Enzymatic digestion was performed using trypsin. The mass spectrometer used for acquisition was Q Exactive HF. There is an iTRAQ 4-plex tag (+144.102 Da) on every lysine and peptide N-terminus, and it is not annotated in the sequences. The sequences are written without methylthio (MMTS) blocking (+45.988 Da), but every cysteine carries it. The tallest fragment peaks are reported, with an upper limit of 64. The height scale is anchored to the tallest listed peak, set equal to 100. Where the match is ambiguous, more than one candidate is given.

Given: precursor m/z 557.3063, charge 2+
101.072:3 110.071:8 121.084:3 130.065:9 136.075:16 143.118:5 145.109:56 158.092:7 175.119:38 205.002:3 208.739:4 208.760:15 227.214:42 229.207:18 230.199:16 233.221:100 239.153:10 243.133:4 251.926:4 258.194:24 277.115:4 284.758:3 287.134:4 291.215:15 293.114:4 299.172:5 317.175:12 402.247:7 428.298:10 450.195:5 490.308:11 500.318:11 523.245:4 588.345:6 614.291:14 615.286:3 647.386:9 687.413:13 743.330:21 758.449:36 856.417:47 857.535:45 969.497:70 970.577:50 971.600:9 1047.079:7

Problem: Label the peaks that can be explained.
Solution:
mz,ion
175.12,y1 +R
614.29,y4 +FYE
743.33,y5 +E
856.42,y6 +L
258.19,b1 +L
500.32,b3 +LE
647.39,b4 +F
158.09,y1-NH3
287.13,y2-NH3
450.20,y3-NH3
230.20,a1
136.08,imm. Y
145.11,cleaved tag

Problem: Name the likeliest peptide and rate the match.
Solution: LLEFYER (high)
Likely co-fragmented peptide: LVAVSQVVR/2 at m/z 557.86, with b3 428.30, y5 588.35, y6 687.41, y7 758.45